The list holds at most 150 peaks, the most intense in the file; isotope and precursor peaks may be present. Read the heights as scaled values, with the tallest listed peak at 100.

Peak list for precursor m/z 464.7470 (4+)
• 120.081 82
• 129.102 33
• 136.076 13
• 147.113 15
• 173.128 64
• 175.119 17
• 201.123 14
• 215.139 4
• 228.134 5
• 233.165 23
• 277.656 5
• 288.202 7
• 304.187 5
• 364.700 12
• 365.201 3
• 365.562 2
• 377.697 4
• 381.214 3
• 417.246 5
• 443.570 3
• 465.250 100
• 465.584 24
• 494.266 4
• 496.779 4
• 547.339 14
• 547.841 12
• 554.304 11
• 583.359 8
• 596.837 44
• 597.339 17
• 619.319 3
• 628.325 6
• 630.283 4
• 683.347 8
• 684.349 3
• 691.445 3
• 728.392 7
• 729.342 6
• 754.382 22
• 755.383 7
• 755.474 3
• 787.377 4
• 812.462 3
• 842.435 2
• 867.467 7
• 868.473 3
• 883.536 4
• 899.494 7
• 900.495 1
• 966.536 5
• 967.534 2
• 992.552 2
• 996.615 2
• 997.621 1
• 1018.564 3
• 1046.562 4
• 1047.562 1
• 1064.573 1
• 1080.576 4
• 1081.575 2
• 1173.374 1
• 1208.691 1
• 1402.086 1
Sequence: FIDASNKNVIAEHEIR
ID confidence: 99%
Mods: none
Chemical formula: C81H130N24O26
Monoisotopic mass: 1854.9588 Da
Backbone bonds with an ion: 10 of 15
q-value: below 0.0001
Source protein: Ankyrin repeat and SAM domain-containing protein 1A (ANKS1A, Q92625)
Residues: 992-1007
Species: Homo sapiens
Measured neutral mass: 1854.959 Da
Order not fixed by the main ion series: F1-D3, A4-K7
Explained peaks: 175.119 y(1), 288.202 y(2), 417.246 y(3), 554.304 y(4), 277.656 y(4)²⁺, 683.347 y(5), 754.382 y(6), 377.697 y(6)²⁺, 867.467 y(7), 966.536 y(8), 1080.576 y(9), 494.266 y(13)³⁺, 630.283 b(6)-H2O, 233.165 a(2), 120.081 imm F, 684.349 y(5) M+1, 755.383 y(6) M+1, 868.473 y(7) M+1, 967.534 y(8) M+1, 1081.575 y(9) M+1

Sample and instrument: Biological source: Homo sapiens. The digesting enzyme was trypsin. The data were collected using HCD fragmentation.